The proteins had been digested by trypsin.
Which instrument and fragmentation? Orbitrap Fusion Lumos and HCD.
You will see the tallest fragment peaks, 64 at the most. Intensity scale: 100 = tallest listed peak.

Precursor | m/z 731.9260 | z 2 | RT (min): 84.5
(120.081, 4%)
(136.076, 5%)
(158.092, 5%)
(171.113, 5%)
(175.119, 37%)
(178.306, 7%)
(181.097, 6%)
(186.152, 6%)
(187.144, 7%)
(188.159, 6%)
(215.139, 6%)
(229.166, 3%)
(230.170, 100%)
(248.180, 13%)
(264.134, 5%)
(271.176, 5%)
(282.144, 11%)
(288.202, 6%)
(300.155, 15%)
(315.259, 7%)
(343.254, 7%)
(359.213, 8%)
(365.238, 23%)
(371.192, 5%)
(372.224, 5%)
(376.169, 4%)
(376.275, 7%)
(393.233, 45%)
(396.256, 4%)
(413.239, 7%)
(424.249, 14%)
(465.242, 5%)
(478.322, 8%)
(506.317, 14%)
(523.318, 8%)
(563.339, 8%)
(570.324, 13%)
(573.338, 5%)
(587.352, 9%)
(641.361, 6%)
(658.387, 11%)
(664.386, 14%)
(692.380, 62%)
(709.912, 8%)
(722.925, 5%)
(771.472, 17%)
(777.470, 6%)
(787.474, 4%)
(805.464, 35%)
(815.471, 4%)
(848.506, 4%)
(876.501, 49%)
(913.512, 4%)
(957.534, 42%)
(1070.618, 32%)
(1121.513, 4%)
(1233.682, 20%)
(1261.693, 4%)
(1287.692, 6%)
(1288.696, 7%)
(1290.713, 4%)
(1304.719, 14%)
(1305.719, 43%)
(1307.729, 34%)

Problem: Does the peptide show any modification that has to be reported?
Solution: Affirmative: a TMT 6/10/11-plex tag on the N-terminus.

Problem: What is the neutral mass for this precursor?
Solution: First m/z − 1.00728, then × 2: 1461.837 Da.

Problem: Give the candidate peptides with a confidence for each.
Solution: (tmt)-YIGEIAPTTLR (confidence 0.99)

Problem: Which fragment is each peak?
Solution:
intact tag	230.170
b4	692.380
b6	876.501
b1	393.233
y9	957.534
y1	175.119
b5	805.464
y10	1070.618
a1	365.238
y7	771.472
internal IGE	300.155
b2	506.317
a4	664.386
y5-NH3	570.324
y6	658.387
internal IGE-H2O	282.144
y5	587.352
b3	563.339
a2	478.322
internal TL-CO	187.144
internal IGEI	413.239
internal TL	215.139
a5	777.470
y2	288.202
y6-NH3	641.361
internal IG	171.113
immonium Y	136.076
y1-NH3	158.092
y2-NH3	271.176
prec-H2O(2+)	722.925
internal GEIA	371.192
y3-NH3	372.224
a6	848.506

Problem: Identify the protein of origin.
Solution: Solute carrier family 2, facilitated glucose transporter member 2 (Slc2a2, P14246), residues 174 to 184.

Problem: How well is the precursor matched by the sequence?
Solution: Calc. m/z 731.9270, error -1.3 ppm.